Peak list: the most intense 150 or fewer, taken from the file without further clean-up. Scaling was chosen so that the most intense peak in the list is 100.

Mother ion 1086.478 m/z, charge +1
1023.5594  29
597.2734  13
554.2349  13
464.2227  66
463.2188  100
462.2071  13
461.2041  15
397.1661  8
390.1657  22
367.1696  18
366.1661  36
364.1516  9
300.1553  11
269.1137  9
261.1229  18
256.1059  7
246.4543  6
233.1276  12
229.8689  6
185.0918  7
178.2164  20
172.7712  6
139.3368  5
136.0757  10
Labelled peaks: y4 (463.2188); y4 13C (464.2227); y3 (366.1661); internal-PYE (390.1657); y3 13C (367.1696); b2 (261.1229); internal-PYEA (461.2041); a2 (233.1276); immonium Y (136.0757); y2 (269.1137); internal-YEA (364.1516); internal-PS (185.0918)
Possible sequences: {"YPYEAPPSY": "98%"}
Modified residues: none; Theoretical neutral mass: 1085.4706 Da; Explained intensity: 70%; Bonds covered: 4 of 8; Organism: Homo sapiens; Measured neutral mass: 1085.471 Da; Order taken from the database: Y1-P2, Y3-A5, S8-Y9

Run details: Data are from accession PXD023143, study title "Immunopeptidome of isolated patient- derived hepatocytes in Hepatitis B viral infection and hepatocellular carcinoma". The sample analysed here came from Homo sapiens. Sample conditions: extract: HLA-I bound peptides (immunoprecipitation). Take into account that no protease digestion was applied to these peptides. Instrument and fragmentation method: Orbitrap Fusion Lumos, HCD.